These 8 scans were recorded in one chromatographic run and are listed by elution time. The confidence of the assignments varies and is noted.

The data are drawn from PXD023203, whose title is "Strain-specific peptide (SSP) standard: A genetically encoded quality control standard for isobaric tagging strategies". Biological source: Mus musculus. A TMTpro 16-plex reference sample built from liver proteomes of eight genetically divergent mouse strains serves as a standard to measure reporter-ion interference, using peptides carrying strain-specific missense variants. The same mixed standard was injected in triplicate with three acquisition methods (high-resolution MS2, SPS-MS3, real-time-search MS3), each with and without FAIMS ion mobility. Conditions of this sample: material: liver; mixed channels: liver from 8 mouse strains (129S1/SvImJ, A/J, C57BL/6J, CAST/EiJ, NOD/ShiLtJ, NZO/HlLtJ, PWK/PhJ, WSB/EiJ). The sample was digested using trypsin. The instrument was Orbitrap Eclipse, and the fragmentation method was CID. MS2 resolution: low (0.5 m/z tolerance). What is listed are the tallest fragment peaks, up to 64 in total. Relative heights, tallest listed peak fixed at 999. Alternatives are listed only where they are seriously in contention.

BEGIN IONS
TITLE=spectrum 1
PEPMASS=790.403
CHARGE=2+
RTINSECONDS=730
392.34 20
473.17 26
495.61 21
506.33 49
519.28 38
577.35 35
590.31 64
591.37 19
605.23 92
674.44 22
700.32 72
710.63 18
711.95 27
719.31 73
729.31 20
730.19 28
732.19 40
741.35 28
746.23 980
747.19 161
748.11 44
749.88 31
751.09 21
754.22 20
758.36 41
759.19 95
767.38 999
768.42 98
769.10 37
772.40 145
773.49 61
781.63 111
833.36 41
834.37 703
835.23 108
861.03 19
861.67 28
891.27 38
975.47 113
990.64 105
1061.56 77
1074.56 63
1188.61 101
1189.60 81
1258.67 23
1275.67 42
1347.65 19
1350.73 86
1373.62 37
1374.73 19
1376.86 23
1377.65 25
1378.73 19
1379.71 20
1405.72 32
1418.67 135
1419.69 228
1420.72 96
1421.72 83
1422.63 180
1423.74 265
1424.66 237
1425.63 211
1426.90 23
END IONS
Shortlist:
  [TMTpro]-SNVNDGVAQST[Formyl]R, 60%
  [TMTpro]-SNVNDGVAQS[Formyl]TR, 25%
Protein match: Triosephosphate isomerase (Tpi1, P17751) | Residues: 195-206 | Observed mass: 1578.791 Da
Explained peaks for the first candidate:
* 519.28 = y4
* 590.31 = y5
* 746.23 = y7
* 975.47 = y9
* 1074.56 = y10
* 1188.61 = y11
* 506.33 = b2
* 605.23 = b3
* 719.31 = b4
* 834.37 = b5
* 891.27 = b6
* 990.64 = b7
* 1061.56 = b8
* 1405.72 = b11
* 1258.67 = b10-H2O
* 577.35 = a3
* 1377.65 = a11
* 781.63 = prec-H2O²⁺
* 591.37 = y5 iso1
* 747.19 = y7 iso1
* 835.23 = b5 iso1

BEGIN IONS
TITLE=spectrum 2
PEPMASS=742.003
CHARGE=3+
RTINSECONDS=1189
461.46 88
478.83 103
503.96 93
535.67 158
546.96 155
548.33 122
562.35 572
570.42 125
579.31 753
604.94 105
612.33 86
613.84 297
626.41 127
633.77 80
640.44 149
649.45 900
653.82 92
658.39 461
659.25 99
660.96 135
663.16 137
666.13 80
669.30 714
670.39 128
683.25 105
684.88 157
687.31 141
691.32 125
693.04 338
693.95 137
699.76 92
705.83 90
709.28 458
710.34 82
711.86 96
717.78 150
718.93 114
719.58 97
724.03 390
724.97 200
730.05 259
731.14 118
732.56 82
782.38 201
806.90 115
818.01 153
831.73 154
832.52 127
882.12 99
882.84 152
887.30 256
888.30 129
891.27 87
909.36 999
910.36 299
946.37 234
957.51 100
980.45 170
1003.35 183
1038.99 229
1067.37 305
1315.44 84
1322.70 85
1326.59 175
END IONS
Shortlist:
  [TMTpro]-AADPPAENSSAPEAEQGGAE with a sodium ion in place of a proton (+21.982 Da); the site is not settled, 40%
Observed mass: 2222.987 Da
Explained peaks:
* 909.36 = y9
* 980.45 = y10
* 1067.37 = y11
* 562.35 = b3
* 579.31 = b9²⁺
* 658.39 = b11²⁺
* 782.38 = b13²⁺
* 818.01 = b14²⁺
* 946.37 = b16²⁺
* 1038.99 = b19²⁺
* 649.45 = b11-H2O²⁺
* 910.36 = y9 iso1

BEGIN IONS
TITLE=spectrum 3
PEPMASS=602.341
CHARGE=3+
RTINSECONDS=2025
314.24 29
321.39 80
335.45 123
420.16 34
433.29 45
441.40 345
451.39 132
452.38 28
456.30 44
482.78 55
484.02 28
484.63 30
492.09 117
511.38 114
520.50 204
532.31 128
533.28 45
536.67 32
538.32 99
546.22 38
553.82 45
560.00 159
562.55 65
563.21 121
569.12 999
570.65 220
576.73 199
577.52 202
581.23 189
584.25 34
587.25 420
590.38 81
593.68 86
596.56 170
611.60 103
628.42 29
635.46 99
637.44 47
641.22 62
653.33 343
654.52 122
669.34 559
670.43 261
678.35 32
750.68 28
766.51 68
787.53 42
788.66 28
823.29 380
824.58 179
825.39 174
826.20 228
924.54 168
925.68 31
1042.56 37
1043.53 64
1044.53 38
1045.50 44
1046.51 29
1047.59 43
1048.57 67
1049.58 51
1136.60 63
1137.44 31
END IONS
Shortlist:
  [TMTpro]-QVHPDTGIS[Formyl]SK[TMTpro], 85%
Matched intensity: 59% | Backbone bonds with an ion: 7 of 10 | Observed mass: 1804.001 Da | Order not fixed by the main ion series: Q1-V2, P4-D5, G7-I8
Explained peaks:
* 451.39 = y1
* 538.32 = y2
* 653.33 = y3
* 823.29 = y5
* 924.54 = y6
* 1136.60 = y8
* 569.12 = y8²⁺
* 637.44 = y9²⁺
* 532.31 = b2
* 669.34 = b3
* 335.45 = b3²⁺
* 441.40 = b5²⁺
* 492.09 = b6²⁺
* 576.73 = b8²⁺
* 560.00 = y8-H2O²⁺
* 511.38 = b7-H2O²⁺ or y7-H2O²⁺
* 520.50 = y7²⁺ or b7²⁺
* 596.56 = prec-H2O³⁺
* 452.38 = y1 iso1
* 533.28 = b2 iso1
* 654.52 = y3 iso1
* 670.43 = b3 iso1
* 925.68 = y6 iso1
* 1137.44 = y8 iso1

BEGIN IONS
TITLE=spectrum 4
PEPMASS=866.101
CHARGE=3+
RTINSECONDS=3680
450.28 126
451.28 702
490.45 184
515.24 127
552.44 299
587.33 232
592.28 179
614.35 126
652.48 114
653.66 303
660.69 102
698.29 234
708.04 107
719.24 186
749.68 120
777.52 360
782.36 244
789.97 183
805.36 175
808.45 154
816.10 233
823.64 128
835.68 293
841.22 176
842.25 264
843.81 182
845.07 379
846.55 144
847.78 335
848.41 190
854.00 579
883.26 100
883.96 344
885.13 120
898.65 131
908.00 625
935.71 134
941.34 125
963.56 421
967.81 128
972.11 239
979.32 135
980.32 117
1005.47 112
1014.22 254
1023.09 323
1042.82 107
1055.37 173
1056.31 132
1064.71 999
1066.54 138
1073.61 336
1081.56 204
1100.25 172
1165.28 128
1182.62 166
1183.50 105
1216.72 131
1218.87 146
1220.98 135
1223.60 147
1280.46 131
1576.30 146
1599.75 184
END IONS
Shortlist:
  [TMTpro]-SENGLEFTSSGS[Formyl]ANTETTK[TMTpro], 70%
  [TMTpro]-SENGLEFTS[Formyl]SGSANTETTK[TMTpro], 10%
  [TMTpro]-SENGLEFTSS[Formyl]GSANTETTK[TMTpro], 10%
Protein match: Non-selective voltage-gated ion channel VDAC1 (Vdac1, Q60932) | Residues: 48-66 | Observed mass: 2595.281 Da
Explained peaks for the first candidate:
* 451.28 = y1
* 552.44 = y2
* 653.66 = y3
* 782.36 = y4
* 708.04 = y11²⁺
* 805.36 = b5
* 1081.56 = b7
* 1182.62 = b8
* 1599.75 = b13
* 908.00 = b15²⁺
* 1023.09 = b17²⁺
* 1073.61 = b18²⁺
* 848.41 = b14-H2O²⁺
* 963.56 = b16-H2O²⁺
* 1014.22 = b17-H2O²⁺
* 1064.71 = b18-H2O²⁺

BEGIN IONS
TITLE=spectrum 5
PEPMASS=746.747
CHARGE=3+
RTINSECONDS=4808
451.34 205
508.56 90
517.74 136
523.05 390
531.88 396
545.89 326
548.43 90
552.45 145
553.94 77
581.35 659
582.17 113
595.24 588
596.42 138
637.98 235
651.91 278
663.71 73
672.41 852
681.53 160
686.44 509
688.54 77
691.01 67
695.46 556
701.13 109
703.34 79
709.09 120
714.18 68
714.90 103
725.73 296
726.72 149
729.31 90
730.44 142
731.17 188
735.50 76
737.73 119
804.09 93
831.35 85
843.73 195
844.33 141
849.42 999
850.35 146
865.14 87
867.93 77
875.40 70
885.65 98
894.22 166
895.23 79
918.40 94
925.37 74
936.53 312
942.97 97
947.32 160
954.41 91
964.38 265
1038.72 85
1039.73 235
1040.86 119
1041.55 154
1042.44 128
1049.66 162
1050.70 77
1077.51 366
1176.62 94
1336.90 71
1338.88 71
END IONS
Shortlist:
  [TMTpro]-AYGIESHVLS[Formyl]PAETK[TMTpro], 60%
  [TMTpro]-AYGIES[Formyl]HVLSPAETK[TMTpro], 10%
Observed mass: 2237.219 Da
Explained peaks for the first candidate:
* 451.34 = y1
* 552.45 = y2
* 681.53 = y3
* 849.42 = y5
* 964.38 = y6
* 1077.51 = y7
* 1176.62 = y8
* 701.13 = y10²⁺
* 548.43 = y12³⁺
* 925.37 = b6
* 531.88 = b7²⁺
* 581.35 = b8²⁺
* 637.98 = b9²⁺
* 695.46 = b10²⁺
* 843.73 = b13²⁺
* 831.35 = y5-H2O
* 523.05 = b7-H2O²⁺
* 686.44 = b10-H2O²⁺
* 885.65 = b14-H2O²⁺

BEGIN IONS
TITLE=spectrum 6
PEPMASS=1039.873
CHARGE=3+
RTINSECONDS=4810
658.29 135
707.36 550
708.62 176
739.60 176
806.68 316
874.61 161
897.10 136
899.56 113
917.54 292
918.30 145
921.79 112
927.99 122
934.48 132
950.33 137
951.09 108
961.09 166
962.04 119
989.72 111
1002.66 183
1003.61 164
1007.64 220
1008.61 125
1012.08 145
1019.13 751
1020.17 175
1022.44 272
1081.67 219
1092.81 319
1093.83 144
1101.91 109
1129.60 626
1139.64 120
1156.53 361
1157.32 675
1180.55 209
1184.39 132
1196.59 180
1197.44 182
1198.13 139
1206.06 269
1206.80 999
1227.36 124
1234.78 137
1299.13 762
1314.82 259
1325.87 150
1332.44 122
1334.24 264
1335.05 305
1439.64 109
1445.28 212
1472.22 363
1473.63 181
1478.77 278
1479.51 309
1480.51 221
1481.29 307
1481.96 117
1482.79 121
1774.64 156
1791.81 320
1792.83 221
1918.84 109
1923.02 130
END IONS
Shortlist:
  [TMTpro]-TS[Formyl]RPENAIIYSNNEDFQVGQAK[TMTpro], 40%
  [TMTpro]-T[Formyl]SRPENAIIYSNNEDFQVGQAK[TMTpro], 30%
Observed mass: 3116.597 Da
Explained peaks for the first candidate:
* 707.36 = y4
* 806.68 = y5
* 934.48 = y6
* 1081.67 = y7
* 1196.59 = y8
* 1325.87 = y9
* 1439.64 = y10
* 1314.82 = b9
* 739.60 = b10²⁺
* 897.10 = b13²⁺
* 1019.13 = b15²⁺
* 1092.81 = b16²⁺
* 1156.53 = b17²⁺
* 1206.06 = b18²⁺
* 1234.78 = b19²⁺
* 1334.24 = b21²⁺
* 917.54 = y6-NH3
* 1299.13 = y20²⁺ or b20²⁺

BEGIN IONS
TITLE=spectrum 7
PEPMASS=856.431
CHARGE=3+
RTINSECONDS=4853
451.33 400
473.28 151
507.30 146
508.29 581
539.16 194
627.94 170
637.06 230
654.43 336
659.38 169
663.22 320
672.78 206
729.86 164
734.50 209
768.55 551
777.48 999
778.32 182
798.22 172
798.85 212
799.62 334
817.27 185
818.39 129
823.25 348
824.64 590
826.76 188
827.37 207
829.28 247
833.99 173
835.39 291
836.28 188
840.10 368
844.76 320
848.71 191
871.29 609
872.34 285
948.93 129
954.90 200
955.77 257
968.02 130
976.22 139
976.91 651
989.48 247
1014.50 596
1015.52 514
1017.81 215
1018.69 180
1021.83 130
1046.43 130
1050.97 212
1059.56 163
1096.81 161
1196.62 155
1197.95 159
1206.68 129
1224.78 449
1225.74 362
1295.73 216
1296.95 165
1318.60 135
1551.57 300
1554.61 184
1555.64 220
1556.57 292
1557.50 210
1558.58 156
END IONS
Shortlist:
  [TMTpro]-AYLM[Oxidation]SQPLAYHTPDC[Trioxidation]GK[TMTpro], 90%
Matched intensity: 41% | Backbone bonds with an ion: 12 of 16 | Protein match: Betaine--homocysteine S-methyltransferase 1 (Bhmt, O35490) | Residues: 242-258 | Observed mass: 2566.271 Da | Order not fixed by the main ion series: L3-M4, S5-Q6, P7-L8, P13-D14
Explained peaks:
* 451.33 = y1
* 508.29 = y2
* 659.38 = y3
* 871.29 = y5
* 637.06 = y8²⁺
* 672.78 = y9²⁺
* 777.48 = y11²⁺
* 1096.81 = y16²⁺
* 539.16 = b2
* 799.62 = b4
* 1014.50 = b6
* 1224.78 = b8
* 1295.73 = b9
* 729.86 = b10²⁺
* 798.85 = b11²⁺
* 954.90 = b14²⁺
* 627.94 = y8-H2O²⁺
* 1206.68 = b8-H2O
* 840.10 = b12-H2O²⁺
* 872.34 = y5 iso1
* 1225.74 = b8 iso1

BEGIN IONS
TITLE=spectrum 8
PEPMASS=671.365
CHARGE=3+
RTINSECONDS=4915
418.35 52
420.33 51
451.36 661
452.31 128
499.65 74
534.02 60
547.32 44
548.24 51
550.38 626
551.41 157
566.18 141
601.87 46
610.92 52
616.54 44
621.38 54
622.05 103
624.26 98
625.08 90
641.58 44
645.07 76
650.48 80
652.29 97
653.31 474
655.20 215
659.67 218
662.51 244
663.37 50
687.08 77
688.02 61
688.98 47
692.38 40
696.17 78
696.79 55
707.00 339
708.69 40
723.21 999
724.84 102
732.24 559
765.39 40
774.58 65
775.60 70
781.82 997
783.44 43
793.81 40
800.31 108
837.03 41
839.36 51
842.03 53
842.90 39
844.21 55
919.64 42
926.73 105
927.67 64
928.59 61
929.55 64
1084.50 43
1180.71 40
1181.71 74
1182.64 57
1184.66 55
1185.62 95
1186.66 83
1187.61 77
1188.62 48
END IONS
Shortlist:
  [TMTpro]-IGC[Carbamidomethyl]GFSTGYGSAVK[TMTpro], 99%
Matched intensity: 58% | Backbone bonds with an ion: 10 of 13 | Protein match: Alcohol dehydrogenase 1 (Adh1, P00329) | Residues: 173-186 | Observed mass: 2011.073 Da | Order not fixed by the main ion series: G2-G4, T7-G8
Explained peaks:
* 451.36 = y1
* 550.38 = y2
* 621.38 = y3
* 765.39 = y5
* 418.35 = b1
* 692.38 = b4
* 839.36 = b5
* 926.73 = b6
* 1084.50 = b8
* 624.26 = b9²⁺
* 653.31 = b10²⁺
* 732.24 = b12²⁺
* 781.82 = b13²⁺
* 723.21 = b12-H2O²⁺
* 452.31 = y1 iso1
* 551.41 = y2 iso1
* 927.67 = b6 iso1